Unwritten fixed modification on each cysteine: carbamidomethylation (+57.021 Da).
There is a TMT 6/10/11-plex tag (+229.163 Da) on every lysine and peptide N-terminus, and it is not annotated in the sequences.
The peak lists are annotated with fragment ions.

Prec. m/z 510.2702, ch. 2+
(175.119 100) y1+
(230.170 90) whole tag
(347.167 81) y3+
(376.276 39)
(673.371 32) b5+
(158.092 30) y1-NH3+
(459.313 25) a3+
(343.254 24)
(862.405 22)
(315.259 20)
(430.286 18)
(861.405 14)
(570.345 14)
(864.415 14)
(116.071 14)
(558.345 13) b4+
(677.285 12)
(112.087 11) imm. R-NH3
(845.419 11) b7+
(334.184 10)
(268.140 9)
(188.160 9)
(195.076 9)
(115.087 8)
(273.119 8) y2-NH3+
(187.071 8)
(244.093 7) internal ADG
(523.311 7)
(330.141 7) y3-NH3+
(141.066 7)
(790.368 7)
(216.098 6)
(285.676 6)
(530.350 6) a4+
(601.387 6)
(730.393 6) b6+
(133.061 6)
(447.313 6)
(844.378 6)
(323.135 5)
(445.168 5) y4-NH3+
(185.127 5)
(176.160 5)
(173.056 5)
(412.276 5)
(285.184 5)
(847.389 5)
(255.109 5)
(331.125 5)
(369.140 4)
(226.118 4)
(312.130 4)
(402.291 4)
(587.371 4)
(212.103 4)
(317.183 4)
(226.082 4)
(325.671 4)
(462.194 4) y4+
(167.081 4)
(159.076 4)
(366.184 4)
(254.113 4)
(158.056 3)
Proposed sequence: GVTADGDR
P(correct): 90%
Mods: only the fixed ones | Molecular formula: C38[13C]4H71N12[15N]O16 | Monoisotopic mass: 1018.5246 Da | Intensity explained: 52% | Cleavages seen: 4 of 7 | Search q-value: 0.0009 | Measured neutral mass: 1018.526 Da | Order taken from the database: G1-A4

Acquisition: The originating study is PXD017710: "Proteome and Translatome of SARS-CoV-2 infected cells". Taxonomy: Homo sapiens. Sample conditions: run type: fraction series; material: cells; fraction: 1. Proteolysis: trypsin. MS/MS on Q Exactive HF, fragmentation by HCD.